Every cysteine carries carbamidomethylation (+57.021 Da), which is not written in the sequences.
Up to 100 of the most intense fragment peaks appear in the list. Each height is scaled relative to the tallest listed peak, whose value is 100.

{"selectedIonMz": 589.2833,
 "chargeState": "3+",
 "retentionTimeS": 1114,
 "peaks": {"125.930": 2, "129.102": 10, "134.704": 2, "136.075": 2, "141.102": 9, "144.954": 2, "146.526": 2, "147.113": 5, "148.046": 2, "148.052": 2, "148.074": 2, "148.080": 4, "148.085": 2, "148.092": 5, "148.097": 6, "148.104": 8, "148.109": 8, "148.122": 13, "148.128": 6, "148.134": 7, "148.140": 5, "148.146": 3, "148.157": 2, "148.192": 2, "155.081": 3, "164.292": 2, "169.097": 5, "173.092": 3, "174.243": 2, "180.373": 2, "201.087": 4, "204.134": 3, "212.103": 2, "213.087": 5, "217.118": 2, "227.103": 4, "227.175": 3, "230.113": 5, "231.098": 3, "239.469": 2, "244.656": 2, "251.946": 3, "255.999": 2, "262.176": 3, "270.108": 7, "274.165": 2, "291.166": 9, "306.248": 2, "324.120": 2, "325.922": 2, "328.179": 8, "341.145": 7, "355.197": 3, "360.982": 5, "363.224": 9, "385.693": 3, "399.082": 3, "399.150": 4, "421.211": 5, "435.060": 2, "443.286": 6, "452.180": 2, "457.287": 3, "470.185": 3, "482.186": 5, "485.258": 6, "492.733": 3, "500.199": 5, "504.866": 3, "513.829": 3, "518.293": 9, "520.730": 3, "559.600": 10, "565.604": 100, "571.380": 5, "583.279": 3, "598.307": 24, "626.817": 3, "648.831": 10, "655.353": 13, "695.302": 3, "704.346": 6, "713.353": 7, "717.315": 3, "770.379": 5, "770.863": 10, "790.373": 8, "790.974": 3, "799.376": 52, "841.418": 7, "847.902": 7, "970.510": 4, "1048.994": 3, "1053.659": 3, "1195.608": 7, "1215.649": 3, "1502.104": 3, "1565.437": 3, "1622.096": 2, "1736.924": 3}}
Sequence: APGDETPEKADHGGISGK
P(correct): 0.99
Formula: C73H116N22O29 | Cleavages seen: 14 of 17 | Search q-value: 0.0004 | Organism: Escherichia coli | Measured neutral mass: 1764.828 Da | Order not fixed by the main ion series: P7-E8, G13-I15
Labelled peaks: 147.113 = y1 +K, 204.134 = y2 +G, 291.166 = y3 +S, 518.293 = y6 +GGI, 655.353 = y7 +H, 328.179 = y7++, 770.379 = y8 +D, 385.693 = y8++, 841.418 = y9 +A, 421.211 = y9++, 485.258 = y10++ +K, 1195.608 = y12 +PE, 598.307 = y12++, 648.831 = y13++ +T, 713.353 = y14++ +E, 770.863 = y15++ +D, 799.376 = y16++ +G, 847.902 = y17++ +P, 565.604 = y17+++, 169.097 = b2 +AP, 341.145 = b4 +GD, 470.185 = b5 +E, 129.102 = y1-H2O, 704.346 = y14-H2O++, 790.373 = y16-H2O++, 452.180 = b5-H2O, 141.102 = a2, 583.279 = precursor-H2O+++, 270.108 = PGD internal, 355.197 = PEK internal, 399.150 = PGDE internal, 500.199 = PGDET internal

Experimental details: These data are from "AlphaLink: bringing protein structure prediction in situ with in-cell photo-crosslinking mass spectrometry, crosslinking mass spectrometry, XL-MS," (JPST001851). organism=Escherichia coli. Photo-leucine labelled E. coli UV-crosslinked in cells; membrane enrichment, SDS-PAGE in-gel trypsin digestion, SCX then SEC fractionation; C18 nanoLC on Orbitrap Fusion Lumos, DDA, decision-tree HCD, Orbitrap MS2. Protease for the digest: trypsin. MS/MS acquired on Orbitrap Fusion Lumos.